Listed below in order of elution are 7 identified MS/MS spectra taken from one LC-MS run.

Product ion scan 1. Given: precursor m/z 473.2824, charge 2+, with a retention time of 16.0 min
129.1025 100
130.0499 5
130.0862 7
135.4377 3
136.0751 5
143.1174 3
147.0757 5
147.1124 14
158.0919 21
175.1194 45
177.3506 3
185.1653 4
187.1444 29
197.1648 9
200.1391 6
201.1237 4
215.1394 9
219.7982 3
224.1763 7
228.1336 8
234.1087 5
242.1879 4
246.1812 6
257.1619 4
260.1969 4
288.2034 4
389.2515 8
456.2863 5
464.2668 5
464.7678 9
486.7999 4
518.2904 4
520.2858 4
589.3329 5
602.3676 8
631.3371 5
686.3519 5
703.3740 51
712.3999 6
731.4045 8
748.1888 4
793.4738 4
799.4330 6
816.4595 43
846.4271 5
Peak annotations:
* 158.09 = y1-NH3
* 175.12 = y1
* 187.14 = internal-TL-CO
* 200.14 = internal-LN-CO
* 215.14 = internal-TL
* 224.18 = b2-H2O
* 228.13 = internal-LN
* 242.19 = b2
* 288.20 = y2
* 389.25 = y3
* 464.27 = parent-NH3++
* 464.77 = parent-NH3++ 13C
* 518.29 = y4
* 589.33 = y5
* 686.35 = y6-NH3
* 703.37 = y6
* 799.43 = y7-NH3
* 816.46 = y7
Match: KLNAETLR via the M+1 peak (prob. 99%)
Mods: none; Formula: C40H73N13O13; Precursor neutral mass: 944.550 Da (M+1 peak)

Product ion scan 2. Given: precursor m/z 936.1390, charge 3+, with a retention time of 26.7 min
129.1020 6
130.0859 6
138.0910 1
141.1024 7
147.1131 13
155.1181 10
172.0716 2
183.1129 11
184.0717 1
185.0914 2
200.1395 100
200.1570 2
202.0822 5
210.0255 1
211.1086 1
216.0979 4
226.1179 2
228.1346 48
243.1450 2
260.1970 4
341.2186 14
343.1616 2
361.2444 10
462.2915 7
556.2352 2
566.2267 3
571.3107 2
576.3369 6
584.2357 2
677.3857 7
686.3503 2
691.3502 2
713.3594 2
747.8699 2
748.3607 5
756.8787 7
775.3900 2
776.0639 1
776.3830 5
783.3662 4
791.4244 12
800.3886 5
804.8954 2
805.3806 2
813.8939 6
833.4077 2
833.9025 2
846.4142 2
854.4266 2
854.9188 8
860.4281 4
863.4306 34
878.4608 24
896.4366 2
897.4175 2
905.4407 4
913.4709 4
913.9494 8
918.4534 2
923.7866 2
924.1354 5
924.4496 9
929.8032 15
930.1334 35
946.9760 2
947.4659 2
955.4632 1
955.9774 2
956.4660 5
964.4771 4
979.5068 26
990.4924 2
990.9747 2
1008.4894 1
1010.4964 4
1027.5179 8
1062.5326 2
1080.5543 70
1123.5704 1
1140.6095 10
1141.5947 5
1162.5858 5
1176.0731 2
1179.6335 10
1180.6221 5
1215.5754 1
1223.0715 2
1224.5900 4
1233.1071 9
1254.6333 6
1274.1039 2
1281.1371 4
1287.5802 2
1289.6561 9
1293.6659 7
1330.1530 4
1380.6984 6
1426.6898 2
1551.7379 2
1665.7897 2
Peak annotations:
* 129.10 = y1-H2O
* 130.09 = y1-NH3
* 147.11 = y1
* 172.07 = internal-NG
* 184.07 = internal-NS-H2O
* 200.14 = a2
* 202.08 = internal-NS
* 211.11 = b2-NH3
* 216.10 = internal-TN
* 228.13 = b2
* 243.15 = internal-NK
* 260.20 = y2
* 341.22 = b3
* 343.16 = internal-IND
* 361.24 = y3
* 462.29 = y4
* 576.34 = y5
* 677.39 = y6
* 713.36 = b13++
* 747.87 = y14++
* 748.36 = b14-NH3++
* 756.88 = b14++
* 776.38 = y15++
* 791.42 = y7
* 804.90 = b15-H2O++
* 805.38 = b15-NH3++
* 813.89 = b15++
* 833.41 = y16++
* 833.90 = y16++ 13C
* 854.43 = b16-H2O++
* 854.92 = b16-NH3++
* 863.43 = b16++
* 878.46 = y8
* 896.44 = b8-NH3
* 905.44 = b17-NH3++
* 913.47 = b8
* 913.95 = b17++
* 929.80 = parent-H2O+++
* 930.13 = parent-NH3+++
* 946.98 = y18++
* 955.46 = b18-H2O++
* 955.98 = b18-NH3++
* 964.48 = b18++
* 979.51 = y9
* 1010.50 = b9-NH3
* 1027.52 = b9
* 1062.53 = y10-H2O
* 1080.55 = y10
* 1123.57 = b10-NH3
* 1140.61 = b10
* 1162.59 = y11-NH3
* 1176.07 = y22++
* 1179.63 = y11
* 1223.07 = b23++
* 1224.59 = y23-NH3++
* 1233.11 = y23++
* 1254.63 = b11
* 1281.14 = y24-NH3++
* 1289.66 = y24++
* 1293.67 = y12
* 1330.15 = b25++
* 1380.70 = y13
* 1551.74 = y15
* 1665.79 = y16
Match: NIINDTNKNINGNSNVTTSNTNTTIK via the M+1 peak (prob. 99%)
Mods: none; Formula: C113H193N37O46; Precursor neutral mass: 2805.395 Da (M+1 peak)

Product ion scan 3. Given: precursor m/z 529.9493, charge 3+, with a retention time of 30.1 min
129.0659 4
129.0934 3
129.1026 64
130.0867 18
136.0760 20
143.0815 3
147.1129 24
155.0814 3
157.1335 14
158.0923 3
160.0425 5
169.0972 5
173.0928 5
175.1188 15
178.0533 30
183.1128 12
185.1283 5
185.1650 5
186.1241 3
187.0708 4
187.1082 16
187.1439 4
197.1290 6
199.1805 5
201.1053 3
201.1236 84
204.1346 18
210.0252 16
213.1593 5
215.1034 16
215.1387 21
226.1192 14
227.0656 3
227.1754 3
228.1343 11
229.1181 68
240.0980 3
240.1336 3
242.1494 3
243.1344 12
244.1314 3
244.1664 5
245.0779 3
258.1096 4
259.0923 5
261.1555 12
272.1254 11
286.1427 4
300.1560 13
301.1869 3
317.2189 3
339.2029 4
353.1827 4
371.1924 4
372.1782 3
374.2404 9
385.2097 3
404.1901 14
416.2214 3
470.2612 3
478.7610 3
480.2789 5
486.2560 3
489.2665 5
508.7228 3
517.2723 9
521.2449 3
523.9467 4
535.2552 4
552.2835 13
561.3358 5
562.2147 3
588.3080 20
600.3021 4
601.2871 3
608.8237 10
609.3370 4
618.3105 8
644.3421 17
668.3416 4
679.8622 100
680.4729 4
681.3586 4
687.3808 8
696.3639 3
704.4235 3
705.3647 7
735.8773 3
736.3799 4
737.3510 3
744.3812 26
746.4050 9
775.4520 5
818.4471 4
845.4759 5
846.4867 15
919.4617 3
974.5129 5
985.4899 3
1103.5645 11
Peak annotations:
* 129.10 = y1-H2O
* 130.09 = y1-NH3
* 143.08 = internal-AA
* 147.11 = y1
* 157.13 = internal-AI-CO
* 185.13 = internal-AI
* 201.12 = a2
* 215.14 = internal-IE-CO
* 227.07 = internal-ED-H2O
* 228.13 = internal-IN
* 229.12 = b2
* 243.13 = internal-IE
* 244.13 = y2-NH3
* 245.08 = internal-ED
* 259.09 = internal-EE
* 261.16 = y2
* 272.13 = internal-EAA
* 300.16 = b3
* 353.18 = b4-H2O
* 371.19 = b4
* 372.18 = internal-IEE
* 374.24 = y3
* 385.21 = internal-EAAI
* 478.76 = y8-H2O++
* 486.26 = internal-EEVK
* 489.27 = y4
* 552.28 = y9++
* 600.30 = y5-H2O
* 601.29 = y5-NH3
* 608.82 = y10++
* 618.31 = y5
* 644.34 = y11++
* 679.86 = y12++
* 735.88 = y13-NH3++
* 736.38 = y13-NH3++ 13C
* 744.38 = y13++
* 746.41 = y6
* 845.48 = y7
* 846.49 = y7 13C
* 974.51 = y8
* 1103.56 = y9
Match: VEAAIEEVKEDINK via the M+1 peak (prob. 99%)
Mods: none; Formula: C68H115N17O26; Precursor neutral mass: 1586.826 Da (M+1 peak)

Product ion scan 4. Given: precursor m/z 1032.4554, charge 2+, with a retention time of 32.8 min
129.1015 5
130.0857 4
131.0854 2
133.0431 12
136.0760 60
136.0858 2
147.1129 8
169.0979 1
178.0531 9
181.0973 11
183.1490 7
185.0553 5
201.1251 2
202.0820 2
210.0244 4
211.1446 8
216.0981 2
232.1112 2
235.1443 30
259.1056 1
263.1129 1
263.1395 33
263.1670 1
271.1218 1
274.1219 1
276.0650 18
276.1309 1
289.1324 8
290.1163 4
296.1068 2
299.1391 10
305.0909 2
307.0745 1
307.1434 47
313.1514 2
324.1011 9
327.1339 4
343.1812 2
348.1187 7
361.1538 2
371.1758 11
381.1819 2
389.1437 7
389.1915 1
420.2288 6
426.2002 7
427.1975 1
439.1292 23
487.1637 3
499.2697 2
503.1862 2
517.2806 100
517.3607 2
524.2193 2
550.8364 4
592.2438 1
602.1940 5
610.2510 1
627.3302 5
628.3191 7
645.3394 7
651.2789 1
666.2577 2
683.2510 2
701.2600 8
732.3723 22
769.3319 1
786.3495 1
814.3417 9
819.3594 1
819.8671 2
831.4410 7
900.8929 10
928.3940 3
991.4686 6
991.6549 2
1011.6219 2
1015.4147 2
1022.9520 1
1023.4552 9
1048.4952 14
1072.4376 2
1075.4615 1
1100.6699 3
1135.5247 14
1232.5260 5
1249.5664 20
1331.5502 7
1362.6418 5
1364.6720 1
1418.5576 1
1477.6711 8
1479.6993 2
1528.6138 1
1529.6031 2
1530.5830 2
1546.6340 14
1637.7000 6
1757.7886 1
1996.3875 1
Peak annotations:
* 129.10 = y1-H2O
* 130.09 = y1-NH3
* 133.04 = Imm-C(cam)
* 136.08 = Imm-Y
* 147.11 = y1
* 183.15 = internal-PL-CO
* 202.08 = internal-NS
* 211.14 = internal-PL
* 216.10 = internal-SQ
* 235.14 = a2
* 259.11 = internal-NSG
* 263.14 = b2
* 274.12 = internal-LC[+57.0215]
* 276.07 = internal-C[+57.0215]D
* 289.13 = y2-H2O
* 290.12 = y2-NH3
* 296.11 = internal-YC[+57.0215]-CO
* 299.14 = internal-YY-CO
* 305.09 = internal-SGC[+57.0215]
* 307.14 = y2
* 313.15 = internal-SQP
* 324.10 = internal-YC[+57.0215]
* 327.13 = internal-YY
* 371.18 = internal-PLC[+57.0215]
* 420.23 = y3
* 426.20 = b3
* 439.13 = internal-YC[+57.0215]D
* 487.16 = internal-YYC[+57.0215]
* 499.27 = y4-H2O
* 517.28 = y4
* 602.19 = internal-YYC[+57.0215]D
* 628.32 = y5-NH3
* 645.34 = y5
* 683.25 = b5-H2O
* 701.26 = b5
* 732.37 = y6
* 786.35 = a6
* 814.34 = b6
* 819.36 = y14++
* 819.87 = y14++ 13C
* 831.44 = y7
* 900.89 = y15++
* 928.39 = b7
* 991.47 = y8
* 1015.41 = b8
* 1022.95 = parent-H2O++
* 1023.46 = parent-NH3++
* 1048.50 = y9
* 1072.44 = b9
* 1135.52 = y10
* 1232.53 = y11-NH3
* 1249.57 = y11
* 1331.55 = b11
* 1362.64 = y12
* 1418.56 = b12
* 1477.67 = y13
* 1528.61 = b13-H2O
* 1529.60 = b13-NH3
* 1546.63 = b13
* 1637.70 = y14
Match: VYYC[+57.0215]DINSGC[+57.0215]VSQPLC[+57.0215]K via the M+1 peak (prob. 99%)
Mods: carbamidomethylation on C4, carbamidomethylation on C10 and carbamidomethylation on C16; Formula: C87H135N23O29S3; Precursor neutral mass: 2062.896 Da (M+1 peak)

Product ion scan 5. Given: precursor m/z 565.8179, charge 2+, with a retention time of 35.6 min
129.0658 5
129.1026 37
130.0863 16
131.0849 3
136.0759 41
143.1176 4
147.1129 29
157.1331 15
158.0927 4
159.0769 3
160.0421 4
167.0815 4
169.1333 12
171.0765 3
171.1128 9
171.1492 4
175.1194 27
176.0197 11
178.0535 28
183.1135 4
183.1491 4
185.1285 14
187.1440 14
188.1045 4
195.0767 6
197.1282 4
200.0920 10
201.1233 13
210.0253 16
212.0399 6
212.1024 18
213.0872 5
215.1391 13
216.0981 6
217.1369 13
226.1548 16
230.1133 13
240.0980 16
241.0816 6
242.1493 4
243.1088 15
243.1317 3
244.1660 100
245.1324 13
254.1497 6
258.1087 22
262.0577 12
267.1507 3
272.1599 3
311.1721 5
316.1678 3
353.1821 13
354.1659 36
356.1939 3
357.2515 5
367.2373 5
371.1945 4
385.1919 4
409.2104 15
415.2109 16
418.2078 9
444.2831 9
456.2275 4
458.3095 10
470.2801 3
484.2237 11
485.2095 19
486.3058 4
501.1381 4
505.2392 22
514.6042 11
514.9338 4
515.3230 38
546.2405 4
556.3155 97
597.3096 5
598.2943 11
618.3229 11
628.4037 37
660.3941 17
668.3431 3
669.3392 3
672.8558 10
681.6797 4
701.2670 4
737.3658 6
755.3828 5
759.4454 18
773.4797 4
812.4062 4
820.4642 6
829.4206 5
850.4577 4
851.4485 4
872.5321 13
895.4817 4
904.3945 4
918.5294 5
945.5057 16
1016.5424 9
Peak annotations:
* 129.10 = y1-H2O
* 130.09 = y1-NH3
* 147.11 = y1
* 157.13 = internal-IA-CO
* 159.08 = internal-AS
* 183.11 = internal-SI-H2O
* 185.13 = internal-IA
* 201.12 = internal-SI
* 217.14 = internal-LM-CO
* 226.15 = y2-H2O
* 230.11 = a2
* 240.10 = b2-H2O
* 241.08 = b2-NH3
* 244.17 = y2
* 245.13 = internal-LM
* 254.15 = internal-IAS-H2O
* 258.11 = b2
* 272.16 = internal-IAS
* 316.17 = internal-MIA
* 353.18 = b3-H2O
* 354.17 = b3-NH3
* 357.25 = y3
* 371.19 = b3
* 444.28 = y4
* 484.22 = b4-H2O
* 485.21 = b4-NH3
* 515.32 = y5
* 556.32 = parent-H2O++
* 597.31 = b5-H2O
* 598.29 = b5-NH3
* 628.40 = y6
* 668.34 = b6-H2O
* 669.34 = b6-NH3
* 755.38 = b7-H2O
* 759.45 = y7
* 872.53 = y8
Match: QELMIASIPK via the M+1 peak (prob. 99%)
Mods: none; Formula: C50H88N12O15S; Precursor neutral mass: 1129.621 Da (M+1 peak)

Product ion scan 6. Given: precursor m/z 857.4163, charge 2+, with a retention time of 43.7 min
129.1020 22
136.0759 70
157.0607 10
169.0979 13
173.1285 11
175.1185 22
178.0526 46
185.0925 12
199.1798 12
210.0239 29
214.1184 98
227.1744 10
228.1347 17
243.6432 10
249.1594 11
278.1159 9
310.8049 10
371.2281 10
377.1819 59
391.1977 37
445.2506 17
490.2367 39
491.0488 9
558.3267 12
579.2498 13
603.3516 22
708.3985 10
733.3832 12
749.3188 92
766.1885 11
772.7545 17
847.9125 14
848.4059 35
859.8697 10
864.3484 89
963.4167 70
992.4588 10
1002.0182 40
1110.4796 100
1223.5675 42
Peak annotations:
* 136.08 = Imm-Y
* 175.12 = y1
* 199.18 = internal-LL-CO
* 214.12 = b2
* 227.17 = internal-LL
* 278.12 = internal-NY
* 377.18 = b3
* 391.20 = internal-NYL
* 490.24 = y4
* 603.35 = b5
* 749.32 = y7
* 847.91 = parent-H2O++
* 848.41 = parent-NH3++
* 864.35 = y8
* 963.42 = y9
* 1110.48 = y10
* 1223.57 = y11
Match: VNYLLFVDGSDNSNR via the M+1 peak (prob. 99%)
Mods: none; Formula: C74H113N21O26; Precursor neutral mass: 1712.818 Da (M+1 peak)

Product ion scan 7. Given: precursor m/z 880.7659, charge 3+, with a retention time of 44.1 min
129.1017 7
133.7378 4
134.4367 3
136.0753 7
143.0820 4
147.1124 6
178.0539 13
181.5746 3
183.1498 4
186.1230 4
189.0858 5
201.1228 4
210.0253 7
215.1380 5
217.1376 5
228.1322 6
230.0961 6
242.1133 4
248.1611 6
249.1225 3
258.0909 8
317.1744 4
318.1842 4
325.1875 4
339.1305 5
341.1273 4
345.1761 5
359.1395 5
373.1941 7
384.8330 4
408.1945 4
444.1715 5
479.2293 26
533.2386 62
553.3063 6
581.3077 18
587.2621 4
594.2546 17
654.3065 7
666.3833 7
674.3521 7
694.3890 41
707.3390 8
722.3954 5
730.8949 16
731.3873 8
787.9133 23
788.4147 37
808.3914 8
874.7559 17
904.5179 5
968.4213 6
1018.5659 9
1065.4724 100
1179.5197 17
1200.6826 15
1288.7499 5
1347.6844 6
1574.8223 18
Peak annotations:
* 129.10 = y1-H2O
* 147.11 = y1
* 189.09 = b2
* 215.14 = internal-TI
* 230.10 = internal-PC[+57.0215]-CO
* 248.16 = y2
* 258.09 = internal-PC[+57.0215]
* 325.19 = internal-PIN
* 341.13 = internal-PC[+57.0215]T-H2O
* 345.18 = b4
* 359.14 = internal-PC[+57.0215]T
* 408.19 = y3
* 444.17 = internal-NVDD
* 479.23 = y4
* 533.24 = y9++
* 553.31 = a6
* 581.31 = b6
* 594.25 = y5
* 654.31 = internal-PINVDD
* 674.35 = b13++
* 694.39 = b7
* 707.34 = y6
* 730.89 = b14++
* 787.91 = b15++
* 788.41 = b15++ 13C
* 808.39 = y7
* 874.76 = parent-NH3+++
* 904.52 = b9
* 968.42 = y8
* 1018.57 = b10
* 1065.47 = y9
* 1179.52 = y10
* 1347.68 = b13
* 1574.82 = b15
Match: STGVVHIPINVDDLNPC[+57.0215]TIDAC[+57.0215]TK via the M+1 peak (prob. 99%)
Mods: carbamidomethylation on C17 and carbamidomethylation on C22; Formula: C111H183N31O39S2; Precursor neutral mass: 2639.276 Da (M+1 peak)

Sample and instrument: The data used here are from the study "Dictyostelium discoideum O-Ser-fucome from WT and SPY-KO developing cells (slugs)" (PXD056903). Organism(s): Dictyostelium discoideum. Sample conditions: strain: AX3; genotype: wild type; treatment: immunoprecipitation with anti-O-Ser-fucose antibody; extract: anti-FOS immunoprecipitate. Proteins were subjected to digestion with trypsin. Run on Q Exactive Plus, fragmented with HCD.